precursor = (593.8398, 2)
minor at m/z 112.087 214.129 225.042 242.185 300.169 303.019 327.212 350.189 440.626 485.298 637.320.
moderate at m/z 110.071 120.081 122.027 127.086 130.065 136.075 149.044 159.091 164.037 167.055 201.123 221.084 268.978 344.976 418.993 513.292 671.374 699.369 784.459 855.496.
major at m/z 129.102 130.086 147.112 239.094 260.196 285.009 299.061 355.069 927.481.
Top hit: (+57.02)-RLWWLDLK - 0.80
Measured neutral mass: 1185.665 Da
Identified fragments: 927.481 is b6+; 147.112 is y1+; 129.102 is y1-H2O+; 130.086 is y1-NH3+; 260.196 is y2+; 159.091 is imm. W; 699.369 is b4+; 513.292 is b3+; 671.374 is a4+; 485.298 is a3+; 242.185 is y2-H2O+; 327.212 is b2+; 350.189 is b4++; 112.087 is imm. R-NH3; 214.129 is b1+

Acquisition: Origin (species): Rattus norvegicus. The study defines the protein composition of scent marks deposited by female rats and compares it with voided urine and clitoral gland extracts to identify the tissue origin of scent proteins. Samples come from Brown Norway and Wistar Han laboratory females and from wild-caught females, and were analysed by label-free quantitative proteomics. Scent marks, urine or clitoral gland extracts diluted in 25 mM ammonium bicarbonate, in-solution trypsin digestion; nanoLC C18 (50 cm) 3-40% acetonitrile gradient, Q Exactive or Q Exactive HF, DDA top-10 HCD, label-free quantification. The protease here was trypsin.